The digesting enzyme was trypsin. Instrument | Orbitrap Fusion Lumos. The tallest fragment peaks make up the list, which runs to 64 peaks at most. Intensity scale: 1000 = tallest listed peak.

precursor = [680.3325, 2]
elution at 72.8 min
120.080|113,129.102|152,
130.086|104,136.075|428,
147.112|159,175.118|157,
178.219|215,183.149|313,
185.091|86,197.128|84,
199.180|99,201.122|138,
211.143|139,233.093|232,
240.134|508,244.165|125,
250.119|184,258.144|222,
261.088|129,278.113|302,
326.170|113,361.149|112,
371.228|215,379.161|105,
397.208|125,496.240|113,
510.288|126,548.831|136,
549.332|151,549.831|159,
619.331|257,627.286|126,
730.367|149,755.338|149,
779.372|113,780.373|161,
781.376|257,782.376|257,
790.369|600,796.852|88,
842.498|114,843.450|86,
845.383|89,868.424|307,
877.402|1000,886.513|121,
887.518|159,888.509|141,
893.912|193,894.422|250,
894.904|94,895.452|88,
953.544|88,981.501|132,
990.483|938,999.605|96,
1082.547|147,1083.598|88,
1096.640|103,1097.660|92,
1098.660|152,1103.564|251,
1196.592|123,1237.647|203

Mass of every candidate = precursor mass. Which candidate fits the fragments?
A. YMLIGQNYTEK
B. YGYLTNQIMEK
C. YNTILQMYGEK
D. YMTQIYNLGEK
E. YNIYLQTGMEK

C
The b and y ion matches total 3 for A, 2 for B, 10 for C, 2 for D and 4 for E.

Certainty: 0.99
Annotation: y(1)-H2O (129.102) | y(1)-NH3 (130.086) | Imm-Y (136.075) | y(1) (147.112) | a(2) (250.119) | y(2)-H2O (258.144) | b(2)-NH3 (261.088) | b(2) (278.113) | b(3)-H2O (361.149) | b(3) (379.161) | y(4) (496.240) | y(5) (627.286) | y(6) (755.338) | y(7) (868.424) | y(8) (981.501) | y(9) (1082.547) | y(10) (1196.592)
Apparently also in the isolation window: GSIIISPC[+57.0215]VVC[+57.0215]R (2+), giving y(1) (175.118) | b(4) (371.228) | y(6) (790.369) | y(7) (877.402) | y(8) (990.483) | y(9) (1103.564)